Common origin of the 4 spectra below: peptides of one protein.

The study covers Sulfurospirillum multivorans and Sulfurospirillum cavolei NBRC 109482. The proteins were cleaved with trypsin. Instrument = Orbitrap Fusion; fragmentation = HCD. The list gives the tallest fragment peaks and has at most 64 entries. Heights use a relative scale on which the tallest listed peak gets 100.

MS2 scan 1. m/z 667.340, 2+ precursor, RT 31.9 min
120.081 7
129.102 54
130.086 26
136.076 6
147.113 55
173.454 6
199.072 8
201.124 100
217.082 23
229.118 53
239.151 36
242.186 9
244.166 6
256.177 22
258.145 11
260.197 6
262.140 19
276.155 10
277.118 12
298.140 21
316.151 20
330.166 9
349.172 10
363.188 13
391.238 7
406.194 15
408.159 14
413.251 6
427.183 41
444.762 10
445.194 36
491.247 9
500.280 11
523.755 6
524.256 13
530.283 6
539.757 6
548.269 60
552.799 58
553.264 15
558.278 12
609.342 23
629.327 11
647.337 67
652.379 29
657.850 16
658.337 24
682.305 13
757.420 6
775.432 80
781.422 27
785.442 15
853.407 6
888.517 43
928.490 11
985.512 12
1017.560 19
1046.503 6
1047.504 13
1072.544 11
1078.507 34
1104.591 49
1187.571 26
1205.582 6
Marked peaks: y1 +K 147.113; y2 +D 262.140; y3 +S 349.172; y4 +G 406.194; y5 +F 553.264; y6 +E 682.305; y10 1078.507; y10^2 539.757; b2 +VR 256.177; b6 652.379; b7 +E 781.422; b8 +F 928.490; b9 +G 985.512; b10 +S 1072.544; b11 +D 1187.571; y1-H2O 129.102; y1-NH3 130.086; b2-NH3 239.151; precursor-H2O^2 658.337; imm. F 120.081
First choice: VRPIADEFGSDK (0.99)
Another precursor seems to contribute: DLSEIKVGGASEK (2+), giving b2 229.118; y2 276.155; b3 316.151; y3 363.188; b4 445.194; y5 491.247; y6 548.269; b5 558.278; y7 647.337; y8 775.432; b7 785.442; y9 888.517; y10 1017.560; y11 1104.591

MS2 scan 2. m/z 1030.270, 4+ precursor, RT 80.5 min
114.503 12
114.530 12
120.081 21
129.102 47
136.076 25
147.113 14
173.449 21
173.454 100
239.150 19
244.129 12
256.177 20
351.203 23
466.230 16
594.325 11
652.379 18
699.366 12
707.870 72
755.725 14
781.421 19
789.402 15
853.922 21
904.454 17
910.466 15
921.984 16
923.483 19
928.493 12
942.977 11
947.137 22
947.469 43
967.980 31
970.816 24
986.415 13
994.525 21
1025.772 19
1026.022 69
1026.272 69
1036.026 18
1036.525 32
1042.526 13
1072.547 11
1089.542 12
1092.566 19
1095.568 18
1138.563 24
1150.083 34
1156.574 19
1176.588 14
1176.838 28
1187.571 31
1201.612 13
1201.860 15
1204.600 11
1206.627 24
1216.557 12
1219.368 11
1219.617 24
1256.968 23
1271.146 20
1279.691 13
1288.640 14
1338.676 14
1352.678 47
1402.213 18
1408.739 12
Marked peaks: y1 +K 147.113; y3 +FG 351.203; y4 +D 466.230; y5 +K 594.325; y8 +SLE 923.483; y9 +A 994.525; y10 +T 1095.568; y12 +AL 1279.691; y13 +E 1408.739; y17^2 921.984; y19^2 +NN 1036.026; y20^2 +I 1092.566; y21^2 +D 1150.083; y22^2 +L 1206.627; y23^2 +E 1271.146; y24^2 +Y 1352.678; y25^2 +V 1402.213; b2 +VR 256.177; b6 652.379; b7 +E 781.421; b8 +F 928.493; b10 +GS 1072.547; b11 +D 1187.571; b13^2 +KV 707.870; b14^2 +Y 789.402; b15^2 +E 853.922; b16^2 +L 910.466; b17^2 +D 967.980; b20^2 +INN 1138.563; b25^3 947.137; b26^3 +A 970.816; y1-H2O 129.102; b2-NH3 239.150; b2-NH3^2 120.081; precursor-H2O^4 1025.772; precursor-NH3^4 1026.022; int DK 244.129; imm. Y 136.076; b25^3 M+1 947.469; precursor-NH3^4 M+1 1026.272; y19^2 M+1 1036.525
First choice: VRPIADEFGSDKVYELDINNPSHLEALTASLEKDFGK (0.99)

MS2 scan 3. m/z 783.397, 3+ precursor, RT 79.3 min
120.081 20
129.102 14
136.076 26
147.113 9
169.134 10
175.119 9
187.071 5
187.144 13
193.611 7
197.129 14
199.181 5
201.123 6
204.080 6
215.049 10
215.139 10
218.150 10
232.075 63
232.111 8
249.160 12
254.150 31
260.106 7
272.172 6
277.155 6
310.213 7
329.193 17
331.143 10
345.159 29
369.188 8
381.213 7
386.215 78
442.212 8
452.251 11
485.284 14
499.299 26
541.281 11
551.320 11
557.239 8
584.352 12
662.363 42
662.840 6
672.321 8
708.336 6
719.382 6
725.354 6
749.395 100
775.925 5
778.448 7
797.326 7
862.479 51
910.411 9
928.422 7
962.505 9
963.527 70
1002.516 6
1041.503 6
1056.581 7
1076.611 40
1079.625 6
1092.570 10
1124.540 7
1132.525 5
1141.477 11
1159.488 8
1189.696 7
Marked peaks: y1 +R 175.119; y2 +P 272.172; y3 +G 329.193; y4 +G 386.215; y4^2 193.611; y5 +L 499.299; y6 +Y 662.363; y7 +S 749.395; y8 +L 862.479; y9 +T 963.527; y10 +L 1076.611; y11 +I 1189.696; y19^2 1002.516; b2 +AC[Carbamidomethyl] 232.075; b3 +L 345.159; b4 +P 442.212; b5 +V 541.281; b6 +M 672.321; b11 1159.488; y4-NH3 369.188; b11-H2O 1141.477; a2 204.080; int PV-CO 169.134; int LT-CO 187.144; int PV 197.129; int SI 201.123; int LT 215.139; int YL-CO 249.160; int YL 277.155; int LPV 310.213; int PVMND 557.239; imm. Y 136.076
First choice: AC[Carbamidomethyl]LPVMNDNGSILTLSYLGGPR (0.99)

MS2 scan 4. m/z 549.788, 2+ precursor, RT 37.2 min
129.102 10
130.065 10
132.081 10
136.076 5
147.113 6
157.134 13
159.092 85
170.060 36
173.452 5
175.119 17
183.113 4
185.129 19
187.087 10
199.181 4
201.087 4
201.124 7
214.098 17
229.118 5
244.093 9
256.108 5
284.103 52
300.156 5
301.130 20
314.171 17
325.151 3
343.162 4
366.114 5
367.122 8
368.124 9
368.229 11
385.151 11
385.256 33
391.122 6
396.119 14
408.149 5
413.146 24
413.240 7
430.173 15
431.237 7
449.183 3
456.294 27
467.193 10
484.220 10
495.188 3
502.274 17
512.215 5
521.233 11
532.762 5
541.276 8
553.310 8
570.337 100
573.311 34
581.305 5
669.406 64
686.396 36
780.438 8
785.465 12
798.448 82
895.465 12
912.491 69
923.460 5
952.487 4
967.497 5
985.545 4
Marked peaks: y1 +R 175.119; y3 +PL 385.256; y4 +A 456.294; y5 +N 570.337; y6 +V 669.406; y7 +E 798.448; y8 +N 912.491; b2 +WN 301.130; b3 +E 430.173; y3-NH3 368.229; y5-NH3 553.310; y7-H2O 780.438; y8-NH3 895.465; b2-NH3 284.103; b3-NH3 413.146; b4-NH3 512.215; precursor-NH3^2 541.276; int EV-CO 201.124; int EV 229.118; int NE 244.093; int NEV-H2O 325.151; int NEV 343.162; imm. W 159.092
First choice: WNEVNAPLR (0.99)

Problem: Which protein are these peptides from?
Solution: Enoyl-[acyl-carrier-protein] reductase [NADH] (fabI, A0AA86AJH2, Sulfurospirillum multivorans).

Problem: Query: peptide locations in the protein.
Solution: VRPIADEFGSDK (47-58), VRPIADEFGSDKVYELDINNPSHLEALTASLEKDFGK (47-83), ACLPVMNDNGSILTLSYLGGPR (128-149), WNEVNAPLR (207-215).

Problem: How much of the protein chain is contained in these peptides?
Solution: 68 of 273 amino acid residues (25%).